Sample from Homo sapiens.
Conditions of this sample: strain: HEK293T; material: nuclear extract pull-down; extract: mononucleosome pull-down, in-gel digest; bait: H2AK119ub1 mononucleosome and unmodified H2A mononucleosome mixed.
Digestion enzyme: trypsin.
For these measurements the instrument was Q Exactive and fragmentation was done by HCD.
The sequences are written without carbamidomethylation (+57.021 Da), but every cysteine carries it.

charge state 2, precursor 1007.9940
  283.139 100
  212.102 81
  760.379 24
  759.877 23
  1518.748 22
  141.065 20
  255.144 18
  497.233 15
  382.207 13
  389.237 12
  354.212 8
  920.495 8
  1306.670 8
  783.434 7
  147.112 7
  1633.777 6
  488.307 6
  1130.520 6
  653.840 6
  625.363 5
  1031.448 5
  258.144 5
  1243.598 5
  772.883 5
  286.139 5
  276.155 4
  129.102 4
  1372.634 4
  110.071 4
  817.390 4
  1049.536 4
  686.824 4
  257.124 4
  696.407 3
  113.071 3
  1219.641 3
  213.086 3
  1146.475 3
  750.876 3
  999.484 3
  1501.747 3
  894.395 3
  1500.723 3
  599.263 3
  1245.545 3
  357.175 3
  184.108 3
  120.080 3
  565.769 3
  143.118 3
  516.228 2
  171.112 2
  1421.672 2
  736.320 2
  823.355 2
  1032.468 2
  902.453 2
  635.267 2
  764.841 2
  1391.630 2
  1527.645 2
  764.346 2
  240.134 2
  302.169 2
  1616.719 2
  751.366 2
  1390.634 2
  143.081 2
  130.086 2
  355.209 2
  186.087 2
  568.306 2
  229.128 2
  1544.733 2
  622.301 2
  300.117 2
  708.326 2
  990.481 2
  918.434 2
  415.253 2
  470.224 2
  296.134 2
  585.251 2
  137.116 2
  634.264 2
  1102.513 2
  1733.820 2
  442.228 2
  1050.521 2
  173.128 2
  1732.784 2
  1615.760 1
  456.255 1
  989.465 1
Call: [+26.0157]-GGAAVDPDSGLEHSAHVLEK (strong, 90%)
Precursor error: -1.1 ppm
Share of listed intensity explained: 81%
Bond coverage: 16 of 19
Taxon: Homo sapiens
Measured neutral mass: 2013.973 Da
Residues whose order the peaks leave open: G1-G2, P7-D8, G10-L11
What each peak is: 283.139 b4, 212.102 b3, 760.379 y14++ isotope, 759.877 y14++, 1518.748 y14, 141.065 b2, 255.144 a4, 497.233 b6, 382.207 b5, 389.237 y3, 354.212 a5, 920.495 y8, 1306.670 y12, 783.434 y7, 147.112 y1, 1633.777 y15, 488.307 y4, 653.840 y12++, 625.363 y5, 258.144 y2-H2O, 286.139 int. AVD, 276.155 y2, 129.102 y1-H2O, 110.071 Imm-H, 817.390 y15++, 1049.536 y9, 696.407 y6, 113.071 a2, 1219.641 y11, 213.086 int. DP, 750.876 y14-H2O++, 999.484 precursor-NH3++, 599.263 int. PDSGLE, 357.175 int. AAVD, 184.108 a3, 143.118 int. AV-CO, 171.112 int. AV, 902.453 y17++, 764.841 b16++ isotope, 764.346 b16++, 751.366 y14-NH3++, 143.081 int. AA, 130.086 y1-NH3, 300.117 int. PDS, 470.224 int. PDSGL, 296.134 int. HSA, 1615.760 y15-H2O